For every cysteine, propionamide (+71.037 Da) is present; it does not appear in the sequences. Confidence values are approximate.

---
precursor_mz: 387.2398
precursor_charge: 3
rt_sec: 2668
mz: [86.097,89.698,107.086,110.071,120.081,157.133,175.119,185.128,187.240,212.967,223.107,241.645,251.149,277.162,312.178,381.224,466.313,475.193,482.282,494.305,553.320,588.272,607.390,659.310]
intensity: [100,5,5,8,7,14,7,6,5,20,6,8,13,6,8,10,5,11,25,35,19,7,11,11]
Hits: {"(+27.99)-RPVLLAGLHR": "80%"}
Measured neutral mass: 1158.698 Da
Marked peaks:
86.10  Imm-L/I
110.07  Imm-H
157.13  int LA-28
175.12  y1
185.13  int LA
241.65  y4^2
251.15  int LH
277.16  y5^2
312.18  y2
381.22  b3
466.31  a4
482.28  y4
494.31  b4
553.32  y5
607.39  b5

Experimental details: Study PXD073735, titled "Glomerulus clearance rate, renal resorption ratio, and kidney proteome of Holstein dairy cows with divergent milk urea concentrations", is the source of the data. Sample: Bos taurus. Recorded for this sample: strain: German Holstein; material: kidney cortex and medulla; medium: total mixed ration, 15% crude protein. The sample was digested using trypsin. Acquired on Q Exactive HF.